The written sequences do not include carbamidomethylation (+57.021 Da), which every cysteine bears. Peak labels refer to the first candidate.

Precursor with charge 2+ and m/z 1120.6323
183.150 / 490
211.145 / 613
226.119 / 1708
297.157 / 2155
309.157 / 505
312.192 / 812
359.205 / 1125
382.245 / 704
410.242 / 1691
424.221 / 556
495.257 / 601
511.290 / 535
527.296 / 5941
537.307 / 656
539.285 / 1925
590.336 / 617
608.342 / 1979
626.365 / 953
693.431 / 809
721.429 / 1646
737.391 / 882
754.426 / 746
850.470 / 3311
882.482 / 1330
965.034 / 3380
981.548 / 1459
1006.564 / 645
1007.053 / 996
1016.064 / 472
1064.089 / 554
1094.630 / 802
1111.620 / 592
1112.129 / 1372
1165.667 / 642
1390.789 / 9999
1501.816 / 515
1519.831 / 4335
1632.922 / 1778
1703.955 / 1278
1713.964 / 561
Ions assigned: y3+ (359.205) | y5+ (527.296) | y6+ (626.365) | y7+ (754.426) | y8+ (882.482) | y9+ (981.548) | y10+ (1094.630) | y11+ (1165.667) | y13+ (1390.789) | y14+ (1519.831) | y15+ (1632.922) | y16+ (1703.955) | y18++ (965.034) | y20++ (1064.089) | b2+ (211.145) | b3+ (312.192) | b5+ (537.307) | b6+ (608.342) | b7+ (721.429) | b8+ (850.470) | b16+ (1713.964) | y7-NH3+ (737.391) | y14-H2O+ (1501.816) | y19-H2O++ (1006.564) | y19-NH3++ (1007.053) | b6-H2O+ (590.336) | a2+ (183.150) | a7+ (693.431) | precursor-H2O++ (1111.620) | int(PQ) (226.119) | int(PQA) (297.157) | int(PQAI) (410.242) | int(PTPQ) (424.221) | int(PTPQA) (495.257) | int(PQAIE) (539.285) | precursor-H2O++ M+1 (1112.129)
Putative peptide: LPTPQAIEPQAIVQQVPAPSR
Assignment confidence: high, 99%
Modifications: none; Calculated monoisotopic mass: 2239.2325 Da; Intensity explained: 96%; Bond coverage: 15 of 20; From protein: Sorting nexin-8 (SNX8, Q9Y5X2); Taxon: Homo sapiens; Neutral mass: 2239.250 Da

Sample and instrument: Sample origin: Homo sapiens. Fragmented by HCD.